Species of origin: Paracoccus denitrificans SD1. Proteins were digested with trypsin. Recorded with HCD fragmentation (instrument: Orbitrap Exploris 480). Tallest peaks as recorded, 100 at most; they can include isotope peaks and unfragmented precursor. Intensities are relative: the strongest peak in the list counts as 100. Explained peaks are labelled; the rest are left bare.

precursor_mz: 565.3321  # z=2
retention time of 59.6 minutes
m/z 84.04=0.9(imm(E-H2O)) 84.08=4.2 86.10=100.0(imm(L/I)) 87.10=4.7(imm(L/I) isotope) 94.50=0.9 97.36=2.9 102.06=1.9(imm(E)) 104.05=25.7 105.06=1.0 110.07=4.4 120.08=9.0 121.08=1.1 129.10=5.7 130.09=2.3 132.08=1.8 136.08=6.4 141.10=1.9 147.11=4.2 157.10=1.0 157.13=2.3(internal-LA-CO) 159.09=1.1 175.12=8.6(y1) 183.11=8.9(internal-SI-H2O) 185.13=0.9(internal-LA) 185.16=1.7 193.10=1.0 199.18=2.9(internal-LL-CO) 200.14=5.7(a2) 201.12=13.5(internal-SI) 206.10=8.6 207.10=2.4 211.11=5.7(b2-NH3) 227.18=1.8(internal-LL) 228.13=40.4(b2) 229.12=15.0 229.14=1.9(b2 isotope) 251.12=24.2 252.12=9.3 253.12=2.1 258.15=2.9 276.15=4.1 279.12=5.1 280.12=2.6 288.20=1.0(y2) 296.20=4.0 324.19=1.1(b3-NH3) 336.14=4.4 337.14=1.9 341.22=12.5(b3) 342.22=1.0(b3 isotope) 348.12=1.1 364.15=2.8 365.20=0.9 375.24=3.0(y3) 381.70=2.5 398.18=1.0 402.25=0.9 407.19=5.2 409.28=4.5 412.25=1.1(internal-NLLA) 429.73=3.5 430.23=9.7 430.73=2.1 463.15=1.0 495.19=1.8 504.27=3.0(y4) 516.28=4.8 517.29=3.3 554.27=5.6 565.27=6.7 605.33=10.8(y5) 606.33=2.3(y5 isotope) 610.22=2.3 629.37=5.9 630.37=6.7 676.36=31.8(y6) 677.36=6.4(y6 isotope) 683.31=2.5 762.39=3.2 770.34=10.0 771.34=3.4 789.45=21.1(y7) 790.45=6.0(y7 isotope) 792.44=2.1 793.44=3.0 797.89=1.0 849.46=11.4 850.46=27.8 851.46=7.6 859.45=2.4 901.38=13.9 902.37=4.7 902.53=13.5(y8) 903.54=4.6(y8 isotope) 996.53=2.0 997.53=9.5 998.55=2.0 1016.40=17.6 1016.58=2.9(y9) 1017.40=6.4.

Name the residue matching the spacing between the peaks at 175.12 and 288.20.
Observed difference: 113.08. Matching residue: leucine or isoleucine (L/I). Residue mass: 113.08.

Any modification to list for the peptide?
None to report.

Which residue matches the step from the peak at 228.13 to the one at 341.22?
The two peaks differ by 113.09; this matches leucine or isoleucine (L/I), residue mass 113.08.

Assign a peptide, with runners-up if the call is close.
LNLLATESIR, confident, 99%
Likely interfering peptide: IDMSEFMEK/2 at m/z 565.25, with y1 147.11, b2 229.12, y2 276.15, y3 407.19, y4 554.27, y5 683.31, y6 770.34, y7 901.38, y8 1016.40